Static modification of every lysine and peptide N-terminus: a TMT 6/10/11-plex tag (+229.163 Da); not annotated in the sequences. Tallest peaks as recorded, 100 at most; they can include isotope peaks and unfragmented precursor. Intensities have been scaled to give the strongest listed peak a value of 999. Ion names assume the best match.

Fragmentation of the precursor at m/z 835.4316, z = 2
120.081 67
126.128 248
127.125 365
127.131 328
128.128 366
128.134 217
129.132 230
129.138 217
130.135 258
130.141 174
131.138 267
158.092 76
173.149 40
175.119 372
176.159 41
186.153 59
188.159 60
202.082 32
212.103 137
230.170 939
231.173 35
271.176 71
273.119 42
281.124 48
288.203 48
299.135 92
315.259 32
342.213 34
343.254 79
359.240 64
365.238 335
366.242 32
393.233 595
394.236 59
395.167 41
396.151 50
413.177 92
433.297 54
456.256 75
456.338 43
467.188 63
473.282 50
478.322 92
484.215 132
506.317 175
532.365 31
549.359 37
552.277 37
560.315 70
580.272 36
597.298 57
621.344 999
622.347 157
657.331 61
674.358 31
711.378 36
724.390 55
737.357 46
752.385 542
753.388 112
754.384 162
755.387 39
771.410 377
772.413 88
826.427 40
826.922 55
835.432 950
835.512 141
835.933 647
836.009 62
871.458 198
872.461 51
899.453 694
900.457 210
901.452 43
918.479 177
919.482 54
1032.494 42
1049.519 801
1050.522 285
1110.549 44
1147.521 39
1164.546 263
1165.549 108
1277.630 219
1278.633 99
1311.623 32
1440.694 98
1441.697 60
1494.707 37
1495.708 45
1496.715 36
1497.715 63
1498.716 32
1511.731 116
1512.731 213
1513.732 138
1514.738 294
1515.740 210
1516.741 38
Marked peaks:
ion	m/z
y1	175.119
y2	288.203
y3	359.240
y4	473.282
y5	560.315
y6	674.358
y7	771.410
y8	918.479
y9	1049.519
y10	1164.546
y11	1277.630
b1	393.233
b2	506.317
b3	621.344
b4	752.385
b5	899.453
b7	1110.549
b9	1311.623
y1-NH3	158.092
y2-NH3	271.176
y3-NH3	342.213
y4-NH3	456.256
y6-NH3	657.331
y7-NH3	754.384
y9-NH3	1032.494
y10-NH3	1147.521
a1	365.238
a2	478.322
a4	724.390
a5	871.458
precursor-H2O++	826.427
precursor-NH3++	826.922
precursor++	835.432
int NS	202.082
int PN	212.103
int SNA	273.119
int PNS-H2O	281.124
int PNS	299.135
int PNSN	413.177
int PNSNA	484.215
int PNSNAL	597.298
imm. F	120.081
whole tag	230.170
reporter	126.128
reporter	127.125
reporter	127.131
reporter	128.128
reporter	128.134
reporter	129.132
reporter	129.138
reporter	130.135
reporter	130.141
reporter	131.138
whole tag iso1	231.173
a1 iso1	366.242
b1 iso1	394.236
b3 iso1	622.347
b4 iso1	753.388
y7-NH3 iso1	755.387
y7 iso1	772.413
precursor++ iso1	835.933
a5 iso1	872.461
b5 iso1	900.457
b5 iso2	901.452
y8 iso1	919.482
y9 iso1	1050.522
y10 iso1	1165.549
y11 iso1	1278.633
Possible peptides:
- YIDMFPNSNALR - high
PTMs: only the fixed ones | Matched intensity: 86% | Bonds covered: 11 of 11 | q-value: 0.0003 | Measured neutral mass: 1668.849 Da | Residues whose order the peaks leave open: none

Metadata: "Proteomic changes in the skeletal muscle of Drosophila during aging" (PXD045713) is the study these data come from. Sample: Drosophila melanogaster. Sample details: run type: fraction series; strain: w1118; material: thorax (skeletal muscle), male; mixed conditions: age 1 week and 8 weeks; fraction: 3. Protease used: trypsin. MS/MS on Orbitrap Fusion, fragmentation by HCD.